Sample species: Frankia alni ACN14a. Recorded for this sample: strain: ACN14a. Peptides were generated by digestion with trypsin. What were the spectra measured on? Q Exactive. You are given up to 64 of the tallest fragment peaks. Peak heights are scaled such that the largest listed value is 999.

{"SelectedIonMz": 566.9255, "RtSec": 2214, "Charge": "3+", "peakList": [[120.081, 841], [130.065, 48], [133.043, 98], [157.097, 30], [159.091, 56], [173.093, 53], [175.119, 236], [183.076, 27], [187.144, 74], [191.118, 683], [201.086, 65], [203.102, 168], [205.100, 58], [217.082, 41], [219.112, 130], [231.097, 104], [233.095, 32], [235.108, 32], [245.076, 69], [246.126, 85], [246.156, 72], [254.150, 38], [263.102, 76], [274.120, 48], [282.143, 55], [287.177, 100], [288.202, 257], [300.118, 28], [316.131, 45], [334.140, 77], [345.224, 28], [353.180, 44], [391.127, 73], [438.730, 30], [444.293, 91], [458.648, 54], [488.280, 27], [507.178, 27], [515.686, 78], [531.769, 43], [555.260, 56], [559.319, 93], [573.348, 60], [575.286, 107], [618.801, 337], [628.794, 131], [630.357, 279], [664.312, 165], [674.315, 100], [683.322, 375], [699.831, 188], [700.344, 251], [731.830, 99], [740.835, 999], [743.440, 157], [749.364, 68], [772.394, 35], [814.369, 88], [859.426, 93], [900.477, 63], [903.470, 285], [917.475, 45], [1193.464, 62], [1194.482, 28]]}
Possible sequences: {"AFDESSWSTDRELR": "90%"}
Modified residues: none
Precursor mass error: -5.8 ppm
Bonds covered: 10 of 13
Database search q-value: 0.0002
Protein match: Aldehyde dehydrogenase (FRAAL0315, Q0RTV7)
Taxon: Frankia alni
Assigned peaks: 120.081 immonium F, 159.091 immonium W, 175.119 y(1), 191.118 a(2), 217.082 int ES, 219.112 b(2), 235.108 int FD-CO, 245.076 int DE, 263.102 int FD, 274.120 int SW, 287.177 y(4)++, 288.202 y(2), 316.131 b(3)-H2O, 334.140 b(3), 438.730 y(7)++, 531.769 y(8)++, 573.348 y(4), 575.286 y(9)++, 618.801 y(10)++, 674.315 y(11)-H2O++, 683.322 y(11)++, 731.830 y(12)-H2O++, 740.835 y(12)++, 772.394 y(6)-NH3, 814.369 y(13)++, 859.426 y(7)-NH3
Likely also present: TEC(+57.02)LADVVAR, charge 2, m/z 567.28; its peaks: 231.097 b(2), 246.156 y(2), 345.224 y(3), 391.127 b(3), 444.293 y(4), 559.319 y(5), 630.357 y(6), 743.440 y(7), 903.470 y(8)